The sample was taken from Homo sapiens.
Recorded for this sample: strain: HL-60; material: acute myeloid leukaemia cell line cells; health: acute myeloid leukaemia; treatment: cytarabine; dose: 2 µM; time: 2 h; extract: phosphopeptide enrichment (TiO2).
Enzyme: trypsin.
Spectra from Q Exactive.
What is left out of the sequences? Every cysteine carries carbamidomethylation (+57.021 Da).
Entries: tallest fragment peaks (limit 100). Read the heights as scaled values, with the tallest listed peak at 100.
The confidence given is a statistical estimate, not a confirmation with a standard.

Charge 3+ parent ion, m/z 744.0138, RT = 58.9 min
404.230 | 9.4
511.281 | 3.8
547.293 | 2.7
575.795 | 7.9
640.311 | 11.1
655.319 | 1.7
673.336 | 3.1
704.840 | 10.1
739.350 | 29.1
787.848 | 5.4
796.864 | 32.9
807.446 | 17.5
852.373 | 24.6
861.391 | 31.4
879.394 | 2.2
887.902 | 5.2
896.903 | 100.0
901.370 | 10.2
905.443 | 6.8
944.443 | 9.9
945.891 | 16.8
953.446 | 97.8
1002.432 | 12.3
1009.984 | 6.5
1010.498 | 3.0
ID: LLLAEDS[Phospho]EEEVDFLSERR
Posterior probability: 99%
Mods: phosphorylation on S7
Formula: C92H149N24O38P
Intensity explained: 88%
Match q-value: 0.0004
Source protein: Mediator of DNA damage checkpoint protein 1 (MDC1, Q14676)
Residues: 162-179
Measured neutral mass: 2229.020 Da
Order taken from the database: A4-S7, V11-D12, F13-L14, S15-R18
Peak assignments:
ion	m/z
y4+	547.293
y6+	807.446
y6++	404.230
y8++	511.281
y9++	575.795
y10++	640.311
y11++	704.840
y15++	945.891
y16++	1002.432
y7-NH3+	905.443
y12-H3PO4++	739.350
y13-H3PO4++	796.864
y14-H3PO4++	861.391
y14-H2O++	901.370
y15-H3PO4++	896.903
y16-H3PO4++	953.446
y17-H3PO4++	1009.984